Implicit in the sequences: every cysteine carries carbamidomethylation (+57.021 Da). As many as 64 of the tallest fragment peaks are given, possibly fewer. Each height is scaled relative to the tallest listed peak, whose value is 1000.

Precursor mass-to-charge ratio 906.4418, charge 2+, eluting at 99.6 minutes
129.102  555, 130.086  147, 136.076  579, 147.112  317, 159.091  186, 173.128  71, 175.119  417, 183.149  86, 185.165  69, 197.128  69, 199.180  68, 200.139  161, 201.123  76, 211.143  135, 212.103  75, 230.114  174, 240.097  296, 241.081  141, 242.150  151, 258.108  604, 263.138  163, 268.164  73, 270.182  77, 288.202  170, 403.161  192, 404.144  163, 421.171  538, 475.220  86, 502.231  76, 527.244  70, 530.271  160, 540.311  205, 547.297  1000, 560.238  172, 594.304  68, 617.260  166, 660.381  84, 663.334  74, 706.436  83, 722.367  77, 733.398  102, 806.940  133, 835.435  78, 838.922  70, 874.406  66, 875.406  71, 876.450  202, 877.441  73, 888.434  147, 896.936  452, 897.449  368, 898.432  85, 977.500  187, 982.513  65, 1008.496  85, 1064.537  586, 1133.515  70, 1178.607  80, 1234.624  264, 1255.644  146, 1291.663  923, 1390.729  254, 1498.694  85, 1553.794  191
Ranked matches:
* QEYVGGLSTSEIPQFR via the M+1 peak (high)
PTMs: none; Formula: C80H123N21O27; Explained intensity: 60%; Cleavages seen: 9 of 15; Protein's organism: Homo sapiens; Precursor neutral mass: 1810.869 Da (M+1 peak)
Peak identities: imm. Y (136.076), internal LS-28 (173.128), y1 (175.119), internal IP-28 (183.149), internal LS (201.123), internal IP (211.143), a2 (230.114), b2-18 (240.097), b2-17 (241.081), b2 (258.108), internal YV (263.138), b3-18 (403.161), b3-17 (404.144), b3 (421.171), b4-18 (502.231), y4-17 (530.271), y4 (547.297), b5-17 (560.238), b6-17 (617.260), y5 (660.381), y7 (876.450), y8 (977.500), y9 (1064.537), b11-18 (1133.515), y12 (1291.663), y13 (1390.729), y14 (1553.794)

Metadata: Material from Homo sapiens was analysed. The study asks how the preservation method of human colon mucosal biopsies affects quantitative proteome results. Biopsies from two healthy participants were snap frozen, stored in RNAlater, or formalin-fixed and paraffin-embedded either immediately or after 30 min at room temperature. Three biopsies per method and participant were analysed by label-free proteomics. Sample conditions: material: colon mucosal biopsy (sigmoid colon); clinical group: healthy; treatment: RNAlater; time: 0 min before stabilization; method: label-free nanoLC-MS/MS, Q Exactive Plus, positive HCD. Cleavage enzyme: trypsin. Fragmentation | HCD.